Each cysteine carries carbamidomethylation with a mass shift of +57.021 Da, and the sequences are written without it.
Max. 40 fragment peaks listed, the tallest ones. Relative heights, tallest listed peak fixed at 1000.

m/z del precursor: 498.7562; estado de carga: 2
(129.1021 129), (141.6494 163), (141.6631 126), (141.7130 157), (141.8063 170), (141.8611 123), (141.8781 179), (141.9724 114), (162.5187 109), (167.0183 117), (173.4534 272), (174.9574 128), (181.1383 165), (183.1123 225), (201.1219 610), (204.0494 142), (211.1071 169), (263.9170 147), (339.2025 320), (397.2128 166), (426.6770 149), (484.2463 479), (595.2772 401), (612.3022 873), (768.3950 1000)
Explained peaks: y_1 at 181.1383, y_3 at 397.2128, y_4 at 484.2463, y_5 at 612.3022, y_7 at 768.3950, y_5-NH3 at 595.2772, b_2-H2O at 211.1071, a_2 at 201.1219
Assignment: EVGVQSSER(+6) (very strong)
PTMs: a heavy SILAC label on R9
Chemical formula: C33[13C]6H67N13O17
Matched intensity: 58%
Backbone bonds with an ion: 5 of 8
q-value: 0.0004
Protein match: Nuclear speckle splicing regulatory protein 1 (NSRP1, Q9H0G5)
Residues: 441-449
Measured neutral mass: 995.498 Da
Order not shown by the fragments: E1-V2, G3-V4, S7-E8

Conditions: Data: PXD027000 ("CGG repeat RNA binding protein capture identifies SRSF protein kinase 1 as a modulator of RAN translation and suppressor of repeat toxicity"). Species: Homo sapiens. The protein sample was treated with trypsin for digestion. MS/MS on Orbitrap Fusion, fragmentation by HCD.